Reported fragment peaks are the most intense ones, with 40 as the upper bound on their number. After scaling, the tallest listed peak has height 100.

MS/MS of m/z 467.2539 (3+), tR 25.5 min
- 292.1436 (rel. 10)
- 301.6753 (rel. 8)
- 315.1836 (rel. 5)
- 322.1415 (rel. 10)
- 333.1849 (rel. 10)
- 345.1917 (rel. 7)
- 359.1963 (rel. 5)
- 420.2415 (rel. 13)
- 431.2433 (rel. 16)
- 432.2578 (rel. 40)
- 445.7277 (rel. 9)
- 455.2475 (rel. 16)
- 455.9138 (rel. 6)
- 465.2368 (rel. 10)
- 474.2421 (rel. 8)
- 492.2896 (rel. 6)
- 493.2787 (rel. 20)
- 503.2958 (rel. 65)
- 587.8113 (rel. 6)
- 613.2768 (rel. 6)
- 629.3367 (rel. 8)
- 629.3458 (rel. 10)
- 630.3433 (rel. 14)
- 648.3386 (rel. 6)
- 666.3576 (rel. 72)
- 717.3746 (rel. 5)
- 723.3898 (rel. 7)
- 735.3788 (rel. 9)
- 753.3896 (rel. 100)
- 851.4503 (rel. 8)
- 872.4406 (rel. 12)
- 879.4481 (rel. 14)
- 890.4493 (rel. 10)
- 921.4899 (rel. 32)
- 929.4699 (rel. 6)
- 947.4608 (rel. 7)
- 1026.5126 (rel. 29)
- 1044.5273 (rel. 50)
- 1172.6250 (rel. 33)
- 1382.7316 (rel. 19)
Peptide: QVKPGHSYAVSAR (prob. 99%)
Mods: none
Elemental formula: C61H98N20O18
Monoisotopic mass: 1398.7368 Da
Matched intensity: 79%
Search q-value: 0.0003
Measured neutral mass: 1398.740 Da
Matched peaks: 753.3896 is y(7) | 666.3576 is y(6) | 503.2958 is y(5) | 1044.5273 is y(10) | 432.2578 is y(4) | 1172.6250 is y(11) | 1026.5126 is y(10)-H2O | 493.2787 is b(5)-NH3 | 879.4481 is b(8)-H2O | 630.3433 is b(6)-NH3 | 872.4406 is y(8)-H2O | 292.1436 is int. PGH | 322.1415 is int. SYA | 890.4493 is y(8) | 333.1849 is y(3) | 629.3458 is b(6)-H2O | 465.2368 is y(9)-H2O^2 | 735.3788 is y(7)-H2O | 445.7277 is y(8)^2 | 474.2421 is y(9)^2 | 947.4608 is y(9) | 648.3386 is y(6)-H2O | 492.2896 is b(5)-H2O | 613.2768 is int. PGHSYA | 929.4699 is y(9)-H2O | 315.1836 is y(3)-H2O | 717.3746 is b(7)-NH3

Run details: The proteins underwent trypsin digestion. Instrument: timsTOF HT.